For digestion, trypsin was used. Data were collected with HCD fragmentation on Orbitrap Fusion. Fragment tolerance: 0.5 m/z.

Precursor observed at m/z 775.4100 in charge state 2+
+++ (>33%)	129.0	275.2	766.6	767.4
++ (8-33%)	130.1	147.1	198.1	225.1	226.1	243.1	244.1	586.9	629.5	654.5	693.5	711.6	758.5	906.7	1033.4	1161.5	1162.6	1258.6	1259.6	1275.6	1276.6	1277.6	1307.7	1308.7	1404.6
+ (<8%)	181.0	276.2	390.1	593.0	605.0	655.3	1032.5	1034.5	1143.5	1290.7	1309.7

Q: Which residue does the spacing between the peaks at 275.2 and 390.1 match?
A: Between the peaks lies a gap of 114.9, matching aspartate (D), for which the residue mass is 115.0.

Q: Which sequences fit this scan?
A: QNPFIRFEQDKK 0.99

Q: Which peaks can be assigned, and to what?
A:
mz,ion
766.6,prec-18(2+)
275.2,y2
129.0,y1-18
1275.6,b10
1307.7,y10
1308.7,y10+i
1276.6,b10+i
226.1,b2-17
654.5,y10(2+)
147.1,y1
243.1,b2
711.6,y11(2+)
1258.6,b10-17
225.1,b2-18
1259.6,b10-17+i
1404.6,y11-17
1143.5,b9-17
390.1,y3
1290.7,y10-17
1032.5,b8

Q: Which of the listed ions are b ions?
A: b2, b8 and b10.

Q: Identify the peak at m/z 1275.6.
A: The identity of the m/z 1275.6 peak is b10: the first 10 residues (QNPFIRFEQD), charge 1+.